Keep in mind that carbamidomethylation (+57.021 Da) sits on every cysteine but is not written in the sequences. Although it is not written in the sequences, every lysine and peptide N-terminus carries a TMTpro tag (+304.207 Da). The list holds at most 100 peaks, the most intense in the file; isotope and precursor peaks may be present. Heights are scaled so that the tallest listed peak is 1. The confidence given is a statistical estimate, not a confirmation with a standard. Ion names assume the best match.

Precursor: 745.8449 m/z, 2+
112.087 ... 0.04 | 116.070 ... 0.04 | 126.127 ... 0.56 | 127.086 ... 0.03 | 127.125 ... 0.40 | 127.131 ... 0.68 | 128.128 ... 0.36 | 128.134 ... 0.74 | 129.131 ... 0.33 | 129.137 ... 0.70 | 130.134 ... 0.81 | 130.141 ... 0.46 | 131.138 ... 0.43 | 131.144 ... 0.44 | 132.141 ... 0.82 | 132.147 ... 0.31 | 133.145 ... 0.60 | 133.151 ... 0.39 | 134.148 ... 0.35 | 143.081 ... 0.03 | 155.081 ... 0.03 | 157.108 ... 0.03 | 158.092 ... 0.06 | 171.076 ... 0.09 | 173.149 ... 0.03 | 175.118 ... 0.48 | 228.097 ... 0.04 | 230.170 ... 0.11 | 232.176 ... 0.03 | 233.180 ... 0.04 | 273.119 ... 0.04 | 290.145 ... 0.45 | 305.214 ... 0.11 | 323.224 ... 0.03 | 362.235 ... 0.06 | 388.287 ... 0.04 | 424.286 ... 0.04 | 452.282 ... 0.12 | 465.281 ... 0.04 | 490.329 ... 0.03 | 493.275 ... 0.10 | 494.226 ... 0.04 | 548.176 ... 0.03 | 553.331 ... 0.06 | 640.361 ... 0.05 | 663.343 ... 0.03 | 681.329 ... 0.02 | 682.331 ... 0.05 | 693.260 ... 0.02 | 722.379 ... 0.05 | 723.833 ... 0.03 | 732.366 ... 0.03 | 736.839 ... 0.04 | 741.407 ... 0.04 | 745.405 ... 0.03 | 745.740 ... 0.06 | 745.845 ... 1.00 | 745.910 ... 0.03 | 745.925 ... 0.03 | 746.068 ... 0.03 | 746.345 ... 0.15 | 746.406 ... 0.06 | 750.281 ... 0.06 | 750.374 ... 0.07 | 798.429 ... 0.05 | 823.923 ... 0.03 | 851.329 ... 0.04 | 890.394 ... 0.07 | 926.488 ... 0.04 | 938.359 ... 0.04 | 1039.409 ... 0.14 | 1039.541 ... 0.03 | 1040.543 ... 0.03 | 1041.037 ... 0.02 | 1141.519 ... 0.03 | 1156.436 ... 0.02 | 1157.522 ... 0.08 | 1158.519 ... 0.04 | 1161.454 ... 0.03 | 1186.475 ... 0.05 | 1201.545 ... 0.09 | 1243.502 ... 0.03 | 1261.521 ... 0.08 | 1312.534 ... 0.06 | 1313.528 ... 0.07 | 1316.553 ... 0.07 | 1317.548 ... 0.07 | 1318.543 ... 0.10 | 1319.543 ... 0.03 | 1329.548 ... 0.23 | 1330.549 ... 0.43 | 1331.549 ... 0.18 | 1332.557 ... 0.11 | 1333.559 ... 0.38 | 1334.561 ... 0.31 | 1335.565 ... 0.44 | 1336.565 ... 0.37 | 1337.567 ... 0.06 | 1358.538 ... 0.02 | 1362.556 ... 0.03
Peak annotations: precursor^2 745.845; reporter ion 132.141; reporter ion 130.134; reporter ion 128.134; reporter ion 129.137; reporter ion 127.131; reporter ion 133.145; reporter ion 126.127; y_1 175.118; reporter ion 130.141; y_2 290.145; reporter ion 131.144; reporter ion 131.138; reporter ion 127.125; reporter ion 133.151; reporter ion 128.128; reporter ion 134.148; reporter ion 129.131; reporter ion 132.147; y_9 1039.409; b_1 452.282; tag ion 305.214; b_8 1201.545; b_2 553.331; y_6 750.281; y_1-NH3 158.092; b_3 640.361; b_5 798.429; y_8 938.359; a_1 424.286; y_7 851.329; y_2-NH3 273.119; imm(R-NH3) 112.087; b_6 926.488; precursor-H2O^2 736.839; b_4 741.407; y_1-H2O 157.108; y_4-NH3 548.176; y_5 693.260
Peptide matches: {"FTSTGQCN(deam)DR": "confident"}
Modified residues: deamidation on N8; Molecular formula: C54[13C]7H96N16[15N]2O23S; Theoretical neutral mass: 1489.6792 Da; Precursor error: -2.6 ppm; Cleavages seen: 8 of 9; From protein: Fibrillin-1 (FBN1, P35555); Observed mass: 1489.675 Da; Order taken from the database: C7-N8

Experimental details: Sample organism: Homo sapiens. Cleaved with trypsin. Tandem mass spectra were obtained on Orbitrap Exploris 480 by means of HCD fragmentation.